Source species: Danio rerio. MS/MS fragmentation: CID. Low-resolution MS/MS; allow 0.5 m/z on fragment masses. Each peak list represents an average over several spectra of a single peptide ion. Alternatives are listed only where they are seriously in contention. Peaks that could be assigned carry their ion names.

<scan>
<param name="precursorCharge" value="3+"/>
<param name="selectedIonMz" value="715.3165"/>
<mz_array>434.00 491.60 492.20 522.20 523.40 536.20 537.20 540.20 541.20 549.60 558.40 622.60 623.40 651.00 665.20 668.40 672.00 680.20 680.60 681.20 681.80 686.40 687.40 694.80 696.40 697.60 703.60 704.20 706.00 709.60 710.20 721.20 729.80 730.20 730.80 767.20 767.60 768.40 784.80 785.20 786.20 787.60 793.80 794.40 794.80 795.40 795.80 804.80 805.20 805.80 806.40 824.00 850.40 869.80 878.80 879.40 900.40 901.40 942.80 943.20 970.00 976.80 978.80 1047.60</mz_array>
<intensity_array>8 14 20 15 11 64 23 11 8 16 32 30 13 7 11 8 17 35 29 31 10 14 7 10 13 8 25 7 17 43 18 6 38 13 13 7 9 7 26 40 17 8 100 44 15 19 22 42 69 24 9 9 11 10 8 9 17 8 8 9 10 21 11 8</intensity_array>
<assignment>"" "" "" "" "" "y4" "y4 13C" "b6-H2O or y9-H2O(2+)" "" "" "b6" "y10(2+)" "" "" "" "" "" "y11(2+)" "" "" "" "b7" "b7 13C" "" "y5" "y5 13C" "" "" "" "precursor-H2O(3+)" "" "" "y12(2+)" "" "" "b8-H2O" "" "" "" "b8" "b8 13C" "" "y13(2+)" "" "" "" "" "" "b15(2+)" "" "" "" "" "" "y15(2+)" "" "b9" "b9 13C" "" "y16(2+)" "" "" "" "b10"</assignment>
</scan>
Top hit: STAQGLQVDFDDGNC[+57.0215]PTYR (0.99)
Modified residues: carbamidomethylation on C15
Elemental formula: C89H134N26O34S
Theoretical neutral mass: 2142.9276 Da
Intensity explained: 48%
Residues whose order the peaks leave open: S1-A3, G5-L6, D11-N14, P16-R19